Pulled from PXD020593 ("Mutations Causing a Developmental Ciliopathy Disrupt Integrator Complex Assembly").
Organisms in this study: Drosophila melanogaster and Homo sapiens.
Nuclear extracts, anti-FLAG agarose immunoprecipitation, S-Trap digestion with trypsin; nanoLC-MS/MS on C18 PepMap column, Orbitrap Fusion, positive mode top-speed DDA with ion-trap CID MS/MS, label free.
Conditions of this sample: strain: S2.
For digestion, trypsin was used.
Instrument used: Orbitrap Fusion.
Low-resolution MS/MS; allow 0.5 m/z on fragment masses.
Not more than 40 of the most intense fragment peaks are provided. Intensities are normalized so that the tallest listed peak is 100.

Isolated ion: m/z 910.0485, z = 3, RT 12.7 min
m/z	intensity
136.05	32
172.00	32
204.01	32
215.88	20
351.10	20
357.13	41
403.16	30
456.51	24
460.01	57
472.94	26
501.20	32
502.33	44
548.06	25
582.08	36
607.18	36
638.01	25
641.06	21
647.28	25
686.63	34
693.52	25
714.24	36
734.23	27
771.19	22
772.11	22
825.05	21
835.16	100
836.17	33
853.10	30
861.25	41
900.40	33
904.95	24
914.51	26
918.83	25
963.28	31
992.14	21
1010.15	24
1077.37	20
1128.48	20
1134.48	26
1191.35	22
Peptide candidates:
1) GNQGGGQGFAGNNYNTGGGGQGGNM[+15.9949]GGGNR | 0.90
Molecular formula: C105H158N42O43S
Precursor error: +1.8 ppm
Backbone bonds with an ion: 10 of 29
Protein's organism: Drosophila melanogaster
Observed mass: 2727.124 Da
Stretches of unproven order: G1-N2, Q3-G4, G5-T16, G22-N24, G27-R30
Peak assignments:
136.05	32	Y immonium
172.00	32	b2
204.01	32	?
215.88	20	?
351.10	20	?
357.13	41	b4
403.16	30	y4
456.51	24	?
460.01	57	y5
472.94	26	?
501.20	32	?
502.33	44	?
548.06	25	?
582.08	36	?
607.18	36	y6
638.01	25	?
641.06	21	?
647.28	25	?
686.63	34	?
693.52	25	?
714.24	36	?
734.23	27	?
771.19	22	?
772.11	22	?
825.05	21	?
835.16	100	y9
836.17	33	y9+i
853.10	30	?
861.25	41	?
900.40	33	?
904.95	24	?
914.51	26	?
918.83	25	y20-H2O²⁺
963.28	31	y10
992.14	21	?
1010.15	24	?
1077.37	20	y12
1128.48	20	?
1134.48	26	y13
1191.35	22	y14